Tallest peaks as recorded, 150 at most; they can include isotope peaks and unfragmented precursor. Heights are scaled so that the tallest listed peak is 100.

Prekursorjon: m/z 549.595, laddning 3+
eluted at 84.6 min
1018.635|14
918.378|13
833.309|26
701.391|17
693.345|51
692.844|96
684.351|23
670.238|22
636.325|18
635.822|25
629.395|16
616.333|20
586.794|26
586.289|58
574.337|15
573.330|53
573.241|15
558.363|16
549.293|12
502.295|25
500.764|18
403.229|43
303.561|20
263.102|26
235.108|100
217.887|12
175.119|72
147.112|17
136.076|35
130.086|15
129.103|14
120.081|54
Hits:
* DFNVGDYIQAVLDR with a sodium ion in place of a proton (+21.982 Da); the site is not settled (very likely)
Taxon: Bos taurus
Peaks accounted for: a2 at 235.108 | y12++ at 692.844 | y1 at 175.119 | y10++ at 586.289 | imm F at 120.081 | y5 at 573.330 | y12++ iso1 at 693.345 | y3 at 403.229 | imm Y at 136.076 | b7 at 833.309 | y10++ iso1 at 586.794 | b2 at 263.102 | y4 at 502.295 | y11++ at 635.822 | b6 at 670.238 | y11++ iso1 at 636.325 | y6 at 701.391 | y5 iso1 at 574.337

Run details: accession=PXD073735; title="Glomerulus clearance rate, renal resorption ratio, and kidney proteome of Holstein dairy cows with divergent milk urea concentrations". The sample comes from Bos taurus. Digestion protease: trypsin. Instrument | Q Exactive HF.